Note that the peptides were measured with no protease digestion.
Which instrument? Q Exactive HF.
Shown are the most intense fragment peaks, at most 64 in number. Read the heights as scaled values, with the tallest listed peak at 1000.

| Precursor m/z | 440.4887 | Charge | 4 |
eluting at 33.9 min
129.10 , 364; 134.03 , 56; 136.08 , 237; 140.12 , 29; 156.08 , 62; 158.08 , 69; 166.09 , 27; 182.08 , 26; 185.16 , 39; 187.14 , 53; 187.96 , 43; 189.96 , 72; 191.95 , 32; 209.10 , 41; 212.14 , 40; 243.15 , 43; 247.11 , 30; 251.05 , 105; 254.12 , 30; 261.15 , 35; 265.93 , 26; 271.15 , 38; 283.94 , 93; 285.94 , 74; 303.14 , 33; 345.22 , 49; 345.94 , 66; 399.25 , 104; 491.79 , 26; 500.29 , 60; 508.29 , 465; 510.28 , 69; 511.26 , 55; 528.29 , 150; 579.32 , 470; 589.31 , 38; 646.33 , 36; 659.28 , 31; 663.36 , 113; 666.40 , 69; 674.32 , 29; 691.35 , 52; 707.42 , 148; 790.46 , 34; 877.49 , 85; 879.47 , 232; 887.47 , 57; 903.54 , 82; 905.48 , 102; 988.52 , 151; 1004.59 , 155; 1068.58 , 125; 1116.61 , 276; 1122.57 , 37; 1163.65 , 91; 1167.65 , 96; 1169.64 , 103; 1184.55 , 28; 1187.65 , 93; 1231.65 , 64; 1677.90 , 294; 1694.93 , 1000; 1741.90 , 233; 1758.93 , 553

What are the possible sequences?
NRKEYTLM(ox)KAYRVA
Confidence in the match: 99%
Not ruled out: none

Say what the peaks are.
345.22 is y_3 | 508.29 is y_4 | 579.32 is y_5 | 707.42 is y_6 | 1068.58 is y_9 | 1231.65 is y_10 | 271.15 is b_2 | 399.25 is b_3 | 528.29 is b_4 | 691.35 is b_5 | 905.48 is b_7 | 790.46 is y_7-64 | 903.54 is y_8-64 | 1004.59 is y_9-64 | 1167.65 is y_10-64 | 254.12 is b_2-17 | 510.28 is b_4-18 | 511.26 is b_4-17 | 674.32 is b_5-17 | 887.47 is b_7-18 | 988.52 is b_8-64 | 1116.61 is b_9-64 | 1187.65 is b_10-64 | 243.15 is a_2 | 500.29 is a_4 | 663.36 is a_5 | 877.49 is a_7 | 1758.93 is parent | 136.08 is Imm-Y

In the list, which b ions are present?
b2, b3, b4, b5 and b7.

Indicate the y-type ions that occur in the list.
y3, y4, y5, y6, y9 and y10.

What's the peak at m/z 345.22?
The peak at m/z 345.22 comes from y_3, that is, the last 3 residues (RVA), charge 1+.

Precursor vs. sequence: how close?
With a calculated m/z of 440.4884, the error comes to +0.6 ppm.